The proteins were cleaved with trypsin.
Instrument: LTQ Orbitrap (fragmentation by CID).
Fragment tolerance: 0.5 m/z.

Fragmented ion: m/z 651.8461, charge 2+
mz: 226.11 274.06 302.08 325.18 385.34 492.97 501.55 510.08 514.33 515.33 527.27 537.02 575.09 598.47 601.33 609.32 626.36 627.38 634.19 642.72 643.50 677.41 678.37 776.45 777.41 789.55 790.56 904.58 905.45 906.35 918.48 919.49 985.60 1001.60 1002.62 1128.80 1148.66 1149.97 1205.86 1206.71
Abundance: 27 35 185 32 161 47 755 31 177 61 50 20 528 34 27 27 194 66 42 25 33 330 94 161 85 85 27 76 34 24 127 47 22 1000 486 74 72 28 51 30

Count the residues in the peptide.
It contains 11 residues.

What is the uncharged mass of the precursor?
The neutral mass is 1301.678 Da, from (m/z − 1.00728) × 2.

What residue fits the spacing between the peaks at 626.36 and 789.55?
The gap amounts to 163.19; the matching residue is tyrosine (Y) at residue mass 163.06.

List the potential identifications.
PGFPQVYEPLR, probability 99%

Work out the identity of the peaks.
  385.34 y3 +PLR
  514.33 y4 +E
  677.41 y5 +Y
  776.45 y6 +V
  904.58 y7 +Q
  1001.60 y8 +P
  501.55 y8++
  1148.66 y9 +F
  575.09 y9++
  302.08 b3 +PGF
  527.27 b5 +PQ
  626.36 b6 +V
  789.55 b7 +Y
  918.48 b8 +E
  1128.80 b10 +PL
  609.32 b6-NH3
  274.06 a3
  598.47 a6
  515.33 y4 isotope
  627.38 b6 isotope
  678.37 y5 isotope
  777.41 y6 isotope
  790.56 b7 isotope
  905.45 y7 isotope
  919.49 b8 isotope
  1002.62 y8 isotope

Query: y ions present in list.
y3, y4, y5, y6, y7, y8 and y9.

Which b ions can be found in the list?
b3, b5, b6, b7, b8 and b10.

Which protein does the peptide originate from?
Inosineuridine preferring nucleoside hydrolase family protein (ACA1_101060, L8GG65), residues 125 to 135.